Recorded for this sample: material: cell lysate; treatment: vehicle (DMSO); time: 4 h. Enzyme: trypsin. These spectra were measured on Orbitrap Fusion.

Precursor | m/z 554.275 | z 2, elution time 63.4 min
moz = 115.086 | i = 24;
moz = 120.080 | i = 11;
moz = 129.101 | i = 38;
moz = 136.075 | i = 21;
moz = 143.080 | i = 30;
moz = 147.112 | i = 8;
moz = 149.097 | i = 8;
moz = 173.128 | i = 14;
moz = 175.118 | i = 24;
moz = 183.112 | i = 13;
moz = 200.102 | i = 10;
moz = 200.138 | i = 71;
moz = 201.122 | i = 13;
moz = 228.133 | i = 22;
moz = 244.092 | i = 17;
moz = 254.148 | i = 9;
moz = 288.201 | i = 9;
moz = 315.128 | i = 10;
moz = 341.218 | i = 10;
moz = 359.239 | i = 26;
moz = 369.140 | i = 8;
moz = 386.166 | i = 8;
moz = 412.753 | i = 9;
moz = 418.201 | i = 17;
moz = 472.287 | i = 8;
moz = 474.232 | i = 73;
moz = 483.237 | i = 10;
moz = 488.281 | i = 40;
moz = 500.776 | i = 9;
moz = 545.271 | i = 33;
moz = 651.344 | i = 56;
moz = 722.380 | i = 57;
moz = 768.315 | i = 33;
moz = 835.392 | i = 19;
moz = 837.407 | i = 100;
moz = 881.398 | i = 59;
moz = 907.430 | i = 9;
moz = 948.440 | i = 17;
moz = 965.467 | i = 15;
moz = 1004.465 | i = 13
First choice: AAQDAYEALR
P(correct): 99%
Molecular formula: C47H74N14O17 | Monoisotopic mass: 1106.5356 Da | Intensity explained: 60% | Bond coverage: 8 of 9 | Species: Enterocloster hominis | Observed mass: 1106.535 Da
Assignments:
- y1, 175.118
- y2, 288.201
- y3, 359.239
- y4, 488.281
- y5, 651.344
- y6, 722.380
- y7, 837.407
- y8, 965.467
- y8++, 483.237
- b2, 143.080
- b4, 386.166
- y8-NH3, 948.440
- y8-H2O++, 474.232
- b4-NH3, 369.140
- a2, 115.086
- precursor-H2O++, 545.271
- internal-AQ, 200.102
- internal-QD, 244.092
- internal-AQD, 315.128
- Y immonium, 136.075